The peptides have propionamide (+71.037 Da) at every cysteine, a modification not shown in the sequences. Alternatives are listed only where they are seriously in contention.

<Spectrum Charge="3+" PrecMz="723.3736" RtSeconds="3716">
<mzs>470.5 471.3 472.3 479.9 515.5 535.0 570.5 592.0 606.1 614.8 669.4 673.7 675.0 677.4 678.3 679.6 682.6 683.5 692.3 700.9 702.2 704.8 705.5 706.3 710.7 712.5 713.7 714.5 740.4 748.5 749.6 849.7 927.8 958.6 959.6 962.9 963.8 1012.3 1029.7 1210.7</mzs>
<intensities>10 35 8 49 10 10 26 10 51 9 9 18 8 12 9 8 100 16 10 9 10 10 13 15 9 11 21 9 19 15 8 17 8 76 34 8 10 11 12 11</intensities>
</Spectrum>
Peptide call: KAEAAPGPMSQAAPLASDSLQK
Match confidence: 90%
Modified residues: none; Formula: C92H154N26O32S; Backbone bonds with an ion: 7 of 21; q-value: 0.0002; Source protein: Protocadherin-16 (DCHS1, Q96JQ0); Position in protein: 2967-2988; Measured neutral mass: 2167.099 Da; Residues whose order the peaks leave open: K1-A5, P6-S10, P14-L15, S17-K22
Ion assignments:
- y6, 677.4
- y7, 748.5
- y9, 958.6
- y9^2, 479.9
- y10, 1029.7
- y10^2, 515.5
- y12^2, 614.8
- y17^2, 849.7
- b5, 471.3
- b11^2, 535.0
- b12^2, 570.5
- b13, 1210.7
- b13^2, 606.1
- b5 13C, 472.3
- y7 13C, 749.6
- y9 13C, 959.6

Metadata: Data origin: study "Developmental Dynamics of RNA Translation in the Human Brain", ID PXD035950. The sample originates from Homo sapiens. Experimental condition: material: neurons. The proteins underwent trypsin digestion. MS/MS on LTQ Orbitrap Velos, fragmentation by CID. Fragment m/z values are accurate only to about 0.5.